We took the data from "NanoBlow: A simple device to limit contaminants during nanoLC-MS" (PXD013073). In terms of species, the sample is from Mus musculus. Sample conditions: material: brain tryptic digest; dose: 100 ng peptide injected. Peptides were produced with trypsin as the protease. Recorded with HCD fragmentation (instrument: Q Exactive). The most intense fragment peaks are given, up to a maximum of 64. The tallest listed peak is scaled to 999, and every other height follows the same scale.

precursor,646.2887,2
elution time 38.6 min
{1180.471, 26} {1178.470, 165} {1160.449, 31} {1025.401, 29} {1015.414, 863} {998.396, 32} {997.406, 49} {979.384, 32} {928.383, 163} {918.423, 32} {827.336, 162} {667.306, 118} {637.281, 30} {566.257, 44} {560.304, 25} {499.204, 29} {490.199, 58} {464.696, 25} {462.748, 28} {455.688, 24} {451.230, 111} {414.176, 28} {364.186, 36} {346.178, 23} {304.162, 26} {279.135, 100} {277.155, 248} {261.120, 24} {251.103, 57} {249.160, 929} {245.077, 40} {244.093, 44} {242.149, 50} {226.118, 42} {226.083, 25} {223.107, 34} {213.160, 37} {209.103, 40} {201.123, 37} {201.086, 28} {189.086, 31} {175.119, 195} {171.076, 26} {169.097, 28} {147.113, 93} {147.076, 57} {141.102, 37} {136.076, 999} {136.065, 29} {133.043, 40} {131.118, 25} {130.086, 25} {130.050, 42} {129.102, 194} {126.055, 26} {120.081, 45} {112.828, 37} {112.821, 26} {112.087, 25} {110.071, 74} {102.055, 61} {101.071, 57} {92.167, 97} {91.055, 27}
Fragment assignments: 175.119 [y1 +R] | 304.162 [y2 +E] | 451.230 [y3 +F] | 566.257 [y4 +D] | 667.306 [y5 +T] | 827.336 [y6 +C[Carbamidomethyl]] | 414.176 [y6++] | 928.383 [y7 +T] | 464.696 [y7++] | 1015.414 [y8 +S] | 1178.470 [y9 +Y] | 277.155 [b2 +IY] | 364.186 [b3 +S] | 455.688 [y7-H2O++] | 997.406 [y8-H2O] | 998.396 [y8-NH3] | 499.204 [y8-H2O++] | 346.178 [b3-H2O] | 249.160 [a2] | 637.281 [precursor-H2O++] | 171.076 [ST-H2O internal] | 189.086 [ST internal] | 223.107 [YS-CO internal] | 251.103 [YS internal] | 102.055 [E immonium] | 112.087 [R-NH3 immonium] | 120.081 [F immonium] | 133.043 [C(cam) immonium] | 136.076 [Y immonium]
Interpretation: IYSTC[Carbamidomethyl]TDFER 99%
Molecular formula: C55H82N14O20S; Monoisotopic mass: 1290.5551 Da; Mass error: +6.0 ppm; Backbone bonds with an ion: 9 of 9; From protein: Auxilin (Dnajc6, Q80TZ3); Protein's organism: Mus musculus; Precursor neutral mass: 1290.563 Da; Residues the ladder does not order: none